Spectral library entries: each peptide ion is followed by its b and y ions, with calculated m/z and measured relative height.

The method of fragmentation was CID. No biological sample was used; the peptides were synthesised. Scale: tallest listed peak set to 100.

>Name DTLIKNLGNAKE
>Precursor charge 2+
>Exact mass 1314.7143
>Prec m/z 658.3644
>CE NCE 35
Peak m/z | norm. int. | assignment
217.0819 | 5 | b2
276.1554 | 14 | y2
330.1660 | 29 | b3
343.1976 | 1 | b6^2+
347.1925 | 8 | y3
373.1956 | 1 | y7^2+
437.2431 | 7 | y8^2+
443.2500 | 18 | b4
461.2354 | 5 | y4
485.2718 | 4 | b9^2+
493.7851 | 21 | y9^2+
518.2569 | 26 | y5
520.7904 | 5 | b10^2+
550.3271 | 38 | y10^2+
571.3450 | 2 | b5
584.8379 | 5 | b11^2+
600.8510 | 100 | y11^2+
631.3409 | 12 | y6
685.3879 | 8 | b6
745.3839 | 65 | y7
798.4720 | 19 | b7
855.4935 | 10 | b8
873.4789 | 91 | y8
969.5364 | 19 | b9
986.5629 | 35 | y9
1040.5735 | 37 | b10
1099.6470 | 6 | y10
1168.6685 | 4 | b11
1200.6947 | 1 | y11
//

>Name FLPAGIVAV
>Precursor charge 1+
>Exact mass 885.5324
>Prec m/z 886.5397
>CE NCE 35
Peak m/z | norm. int. | assignment
261.1598 | 1 | b2
288.1918 | 1 | y3
358.2125 | 1 | b3
401.2758 | 1 | y4
429.2496 | 2 | b4
458.2973 | 3 | y5
486.2711 | 8 | b5
529.3344 | 1 | y6
599.3552 | 51 | b6
626.3872 | 95 | y7
698.4236 | 87 | b7
739.4713 | 1 | y8
769.4607 | 100 | b8
//

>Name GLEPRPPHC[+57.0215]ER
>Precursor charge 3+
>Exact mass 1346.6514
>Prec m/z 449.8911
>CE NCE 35
Peak m/z | norm. int. | assignment
171.1128 | 15 | b2
175.1190 | 2 | y1
232.5997 | 1 | y3^2+
277.1583 | 1 | b5^2+
300.1554 | 5 | b3
301.1292 | 1 | y4^2+
304.1616 | 1 | y2
325.6847 | 1 | b6^2+
374.2110 | 1 | b7^2+
398.1819 | 2 | y6^2+
442.7405 | 2 | b8^2+
464.1922 | 3 | y3
476.2325 | 1 | y7^2+
524.7589 | 100 | y8^2+
553.3093 | 6 | b5
587.2771 | 2 | b10^2+
589.2802 | 82 | y9^2+
601.2511 | 1 | y4
698.3039 | 1 | y5
747.4148 | 1 | b7
795.3566 | 1 | y6
1044.5044 | 1 | b9
//

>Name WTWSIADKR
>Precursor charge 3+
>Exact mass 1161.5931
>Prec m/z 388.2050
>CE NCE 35
Peak m/z | norm. int. | assignment
152.1106 | 5 | y2^2+
175.1190 | 3 | y1
209.6241 | 2 | y3^2+
245.1426 | 9 | y4^2+
288.1343 | 19 | b2
301.6847 | 6 | y5^2+
303.2139 | 13 | y2
345.2007 | 34 | y6^2+
418.2408 | 7 | y3
438.2403 | 88 | y7^2+
474.2136 | 1 | b3
488.7642 | 100 | y8^2+
489.2780 | 100 | y4
494.7480 | 6 | b8^2+
561.2456 | 1 | b4
602.3621 | 1 | y5
674.3297 | 2 | b5
689.3940 | 2 | y6
745.3668 | 1 | b6
860.3937 | 1 | b7
//